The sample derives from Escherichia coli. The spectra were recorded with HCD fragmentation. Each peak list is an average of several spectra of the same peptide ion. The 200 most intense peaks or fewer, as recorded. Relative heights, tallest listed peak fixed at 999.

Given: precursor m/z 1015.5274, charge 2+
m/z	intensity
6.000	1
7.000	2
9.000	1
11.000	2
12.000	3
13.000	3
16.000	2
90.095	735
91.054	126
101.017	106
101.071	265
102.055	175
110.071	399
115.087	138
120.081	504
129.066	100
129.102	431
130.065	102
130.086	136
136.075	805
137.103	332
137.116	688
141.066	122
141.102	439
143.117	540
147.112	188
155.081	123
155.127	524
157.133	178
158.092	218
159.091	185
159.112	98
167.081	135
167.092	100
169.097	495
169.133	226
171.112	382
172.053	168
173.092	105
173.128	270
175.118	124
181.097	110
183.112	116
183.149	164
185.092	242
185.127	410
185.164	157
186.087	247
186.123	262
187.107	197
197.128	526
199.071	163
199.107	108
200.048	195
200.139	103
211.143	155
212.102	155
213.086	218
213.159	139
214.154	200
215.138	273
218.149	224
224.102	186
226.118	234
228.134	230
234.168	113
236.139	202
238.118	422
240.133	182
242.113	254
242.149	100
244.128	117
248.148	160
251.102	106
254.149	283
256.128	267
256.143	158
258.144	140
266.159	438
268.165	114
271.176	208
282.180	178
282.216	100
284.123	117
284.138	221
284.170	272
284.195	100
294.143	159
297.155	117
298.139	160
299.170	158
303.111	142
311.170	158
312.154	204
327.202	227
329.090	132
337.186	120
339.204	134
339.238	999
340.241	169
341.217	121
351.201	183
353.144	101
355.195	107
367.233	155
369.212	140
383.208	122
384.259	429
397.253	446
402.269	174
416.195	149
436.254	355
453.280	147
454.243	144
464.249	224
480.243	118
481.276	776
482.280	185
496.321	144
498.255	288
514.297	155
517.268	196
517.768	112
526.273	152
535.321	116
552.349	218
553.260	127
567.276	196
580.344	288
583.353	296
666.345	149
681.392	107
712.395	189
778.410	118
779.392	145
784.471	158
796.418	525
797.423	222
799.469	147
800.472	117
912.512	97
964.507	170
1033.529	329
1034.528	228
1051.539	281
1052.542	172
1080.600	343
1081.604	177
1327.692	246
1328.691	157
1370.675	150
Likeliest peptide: (+57.02)-GLM(+57.02)LNVTDPASIESVLEK [55%]
What each peak is:
y1+: 147.112
b2+: 228.134
b3+: 416.195
y1-H2O+: 129.102
y1-NH3+: 130.086
y2-H2O+: 258.144
y7-H2O+: 799.469
y13-NH3+: 1370.675
a2+: 200.139
imm(E): 102.055
y7-H2O+ M+1: 800.472